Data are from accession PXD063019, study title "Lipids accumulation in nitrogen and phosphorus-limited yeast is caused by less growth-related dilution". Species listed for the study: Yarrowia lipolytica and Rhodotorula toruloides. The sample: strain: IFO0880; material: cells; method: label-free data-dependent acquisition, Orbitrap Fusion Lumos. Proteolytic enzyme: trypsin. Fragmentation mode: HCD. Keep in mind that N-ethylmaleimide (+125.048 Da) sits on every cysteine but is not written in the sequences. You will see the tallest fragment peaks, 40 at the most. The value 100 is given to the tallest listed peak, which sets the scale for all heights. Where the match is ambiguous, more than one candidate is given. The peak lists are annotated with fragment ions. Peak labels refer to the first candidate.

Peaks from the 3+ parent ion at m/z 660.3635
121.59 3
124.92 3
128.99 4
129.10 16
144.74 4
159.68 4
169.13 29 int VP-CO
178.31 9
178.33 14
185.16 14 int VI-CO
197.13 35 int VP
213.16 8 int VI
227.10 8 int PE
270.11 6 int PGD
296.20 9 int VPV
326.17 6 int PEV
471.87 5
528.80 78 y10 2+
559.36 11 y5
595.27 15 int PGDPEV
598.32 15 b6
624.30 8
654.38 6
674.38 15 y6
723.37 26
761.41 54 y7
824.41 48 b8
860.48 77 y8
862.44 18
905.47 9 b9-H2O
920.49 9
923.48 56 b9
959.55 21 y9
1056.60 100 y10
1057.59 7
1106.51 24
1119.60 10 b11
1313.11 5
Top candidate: SLKPGDPEVPVVSDTVIAR
How sure: 0.90
Chemical formula: C87H147N23O29
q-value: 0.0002
Precursor neutral mass: 1978.069 Da
Stretches of unproven order: S1-D6, P7-E8, T15-R19